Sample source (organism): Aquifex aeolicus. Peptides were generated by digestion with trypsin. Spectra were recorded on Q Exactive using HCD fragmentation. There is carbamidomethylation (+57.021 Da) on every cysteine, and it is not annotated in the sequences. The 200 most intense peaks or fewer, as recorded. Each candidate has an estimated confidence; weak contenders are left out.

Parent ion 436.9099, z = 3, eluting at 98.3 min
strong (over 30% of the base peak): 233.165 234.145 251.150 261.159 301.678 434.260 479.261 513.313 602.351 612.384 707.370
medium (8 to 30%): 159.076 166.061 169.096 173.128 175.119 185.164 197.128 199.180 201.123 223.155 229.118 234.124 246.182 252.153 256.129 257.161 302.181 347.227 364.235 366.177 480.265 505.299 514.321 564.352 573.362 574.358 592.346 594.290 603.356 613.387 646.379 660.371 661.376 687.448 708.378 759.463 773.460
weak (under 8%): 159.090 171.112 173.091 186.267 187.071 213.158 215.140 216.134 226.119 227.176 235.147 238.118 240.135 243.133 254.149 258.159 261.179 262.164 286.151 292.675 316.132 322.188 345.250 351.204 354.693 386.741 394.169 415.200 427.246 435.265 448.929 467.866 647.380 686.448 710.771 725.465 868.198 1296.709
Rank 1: IHIDIDPASISK (confidence 99%)
Precursor mass error: -0.5 ppm; Share of listed intensity explained: 42%; Cleavages seen: 9 of 11; Protein match: Acetolactate synthase (ilvB, O66759); Position in protein: 303-314; Protein's organism: Aquifex aeolicus
Fragment annotation: y2-H2O = 216.134 | a2 = 223.155 | y2 = 234.145 | y2 isotope = 235.147 | internal PAS-H2O = 238.118 | b4++ = 240.135 | b2 = 251.150 | b2 isotope = 252.153 | internal PAS = 256.129 | y6-H2O++ = 292.675 | y6++ = 301.678 | y6++ isotope = 302.181 | y3 = 347.227 | b3 = 364.235 | internal HID = 366.177 | y4 = 434.260 | y4 isotope = 435.265 | b4 = 479.261 | b4 isotope = 480.265 | y5 = 505.299 | a5 = 564.352 | b5 = 592.346 | y6 = 602.351 | y6 isotope = 603.356 | b6 = 707.370 | b6 isotope = 708.378